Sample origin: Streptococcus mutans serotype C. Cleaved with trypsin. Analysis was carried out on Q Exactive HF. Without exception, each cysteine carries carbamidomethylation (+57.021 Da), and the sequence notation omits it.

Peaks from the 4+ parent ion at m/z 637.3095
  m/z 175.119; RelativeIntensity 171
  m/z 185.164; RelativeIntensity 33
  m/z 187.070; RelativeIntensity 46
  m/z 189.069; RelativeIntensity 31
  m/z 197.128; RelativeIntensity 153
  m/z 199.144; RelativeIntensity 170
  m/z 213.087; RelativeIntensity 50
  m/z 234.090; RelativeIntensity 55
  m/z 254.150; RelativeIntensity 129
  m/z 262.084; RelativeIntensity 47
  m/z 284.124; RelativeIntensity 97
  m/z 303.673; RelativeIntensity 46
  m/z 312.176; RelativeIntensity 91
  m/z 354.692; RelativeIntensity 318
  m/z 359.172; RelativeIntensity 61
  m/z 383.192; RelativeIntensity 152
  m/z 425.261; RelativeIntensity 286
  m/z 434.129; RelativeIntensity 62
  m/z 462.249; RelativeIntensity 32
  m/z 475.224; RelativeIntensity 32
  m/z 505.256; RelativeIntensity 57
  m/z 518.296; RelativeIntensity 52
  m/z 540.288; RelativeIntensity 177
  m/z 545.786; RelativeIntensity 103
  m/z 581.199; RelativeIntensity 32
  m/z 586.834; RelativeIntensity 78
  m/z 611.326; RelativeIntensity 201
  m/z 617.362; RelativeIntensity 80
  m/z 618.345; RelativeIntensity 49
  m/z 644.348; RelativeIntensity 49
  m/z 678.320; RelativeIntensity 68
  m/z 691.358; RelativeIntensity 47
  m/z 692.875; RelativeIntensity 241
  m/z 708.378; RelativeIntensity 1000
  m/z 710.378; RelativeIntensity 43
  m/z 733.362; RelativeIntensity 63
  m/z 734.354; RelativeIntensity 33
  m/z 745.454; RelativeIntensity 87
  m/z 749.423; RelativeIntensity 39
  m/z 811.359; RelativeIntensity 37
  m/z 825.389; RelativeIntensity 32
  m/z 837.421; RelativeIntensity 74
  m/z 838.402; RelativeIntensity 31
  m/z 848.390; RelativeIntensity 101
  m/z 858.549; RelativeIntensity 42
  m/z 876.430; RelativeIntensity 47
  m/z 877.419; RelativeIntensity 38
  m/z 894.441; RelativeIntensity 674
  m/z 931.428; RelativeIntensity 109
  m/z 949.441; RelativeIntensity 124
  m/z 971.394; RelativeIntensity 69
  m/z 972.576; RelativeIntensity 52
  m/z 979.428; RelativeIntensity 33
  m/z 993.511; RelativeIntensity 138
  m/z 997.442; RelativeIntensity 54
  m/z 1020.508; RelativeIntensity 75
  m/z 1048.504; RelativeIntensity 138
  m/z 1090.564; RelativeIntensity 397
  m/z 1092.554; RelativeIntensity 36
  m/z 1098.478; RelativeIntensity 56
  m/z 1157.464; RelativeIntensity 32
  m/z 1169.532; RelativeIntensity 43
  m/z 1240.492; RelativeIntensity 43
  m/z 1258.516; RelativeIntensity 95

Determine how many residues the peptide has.
The peptide has 22 residues.

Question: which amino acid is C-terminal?
R = arginine.

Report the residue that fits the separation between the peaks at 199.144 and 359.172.
The observed gap, 160.028, agrees with the residue mass of cysteine (C) with carbamidomethylation, 160.031.

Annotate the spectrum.
175.119: y1, 187.070: internal-GE, 197.128: internal-PV, 199.144: b2, 234.090: internal-CT-28, 254.150: internal-PVG, 262.084: internal-CT, 284.124: internal-GEP, 312.176: y2, 354.692: y6^2+, 359.172: b3, 383.192: internal-PVGE, 425.261: y3, 540.288: y4, 545.786: y10^2+, 611.326: y5, 691.358: y6-17, 708.378: y6, 837.421: y7, 876.430: y8-18, 877.419: y8-17, 894.441: y8, 993.511: y9, 1090.564: y10, 1169.532: b10

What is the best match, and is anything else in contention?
{"VVCTGDFKFDWTPVGEPADIHR": "confident, 99%"}

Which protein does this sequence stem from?
Ribonuclease J (rnj, A0AAX1K145), residues 161 to 182.

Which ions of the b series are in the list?
b2, b3 and b10.